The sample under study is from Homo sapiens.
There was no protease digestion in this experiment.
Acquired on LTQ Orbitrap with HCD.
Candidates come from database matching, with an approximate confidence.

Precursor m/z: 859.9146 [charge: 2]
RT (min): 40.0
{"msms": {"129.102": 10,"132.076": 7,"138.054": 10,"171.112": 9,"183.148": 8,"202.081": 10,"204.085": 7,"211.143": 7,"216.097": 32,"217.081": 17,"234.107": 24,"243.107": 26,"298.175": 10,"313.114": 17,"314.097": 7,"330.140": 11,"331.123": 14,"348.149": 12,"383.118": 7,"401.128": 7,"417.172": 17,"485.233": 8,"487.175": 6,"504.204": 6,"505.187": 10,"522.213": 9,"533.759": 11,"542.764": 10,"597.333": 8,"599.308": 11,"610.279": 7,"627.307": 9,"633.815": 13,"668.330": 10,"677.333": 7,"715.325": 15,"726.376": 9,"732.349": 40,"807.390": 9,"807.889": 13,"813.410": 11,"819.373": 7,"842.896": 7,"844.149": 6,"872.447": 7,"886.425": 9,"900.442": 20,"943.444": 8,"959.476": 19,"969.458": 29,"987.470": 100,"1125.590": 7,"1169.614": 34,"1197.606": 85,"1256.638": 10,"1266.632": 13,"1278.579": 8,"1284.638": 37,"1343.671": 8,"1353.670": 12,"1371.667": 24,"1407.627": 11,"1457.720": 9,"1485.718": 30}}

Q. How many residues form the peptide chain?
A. Its length is 16 residues.

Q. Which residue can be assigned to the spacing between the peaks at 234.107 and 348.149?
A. Taking the difference yields 114.042, in agreement with asparagine (N), residue mass 114.043.

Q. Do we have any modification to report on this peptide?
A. No, there is none to report.

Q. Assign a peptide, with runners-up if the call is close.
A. TPIERESSSPLSSNQS 99%

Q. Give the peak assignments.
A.
234.11: y2
348.15: y3
522.21: y5
732.35: y7
819.37: y8
1278.58: y12
1407.63: y13
597.33: b5
726.38: b6
813.41: b7
900.44: b8
987.47: b9
542.76: b10 2+
1197.61: b11
599.31: b11 2+
1284.64: b12
1371.67: b13
1485.72: b14
807.39: b15 2+
216.10: y2-H2O
217.08: y2-NH3
330.14: y3-H2O
331.12: y3-NH3
417.17: y4-H2O
504.20: y5-H2O
505.19: y5-NH3
715.33: y7-NH3
969.46: b9-H2O
485.23: b9-H2O 2+
533.76: b10-H2O 2+
1266.63: b12-H2O
633.82: b12-H2O 2+
1353.67: b13-H2O
677.33: b13-H2O 2+
171.11: a2
872.45: a8
959.48: a9
1169.61: a11
1256.64: a12
1343.67: a13
1457.72: a14
183.15: PI-CO internal
202.08: SN internal
211.14: PI internal
243.11: NQ internal
298.18: SPL internal
627.31: PLSSNQ internal
807.89: b15 2+ 13C

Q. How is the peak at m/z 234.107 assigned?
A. That's y2 at m/z 234.107, in other words the last 2 residues (QS), charge 1+.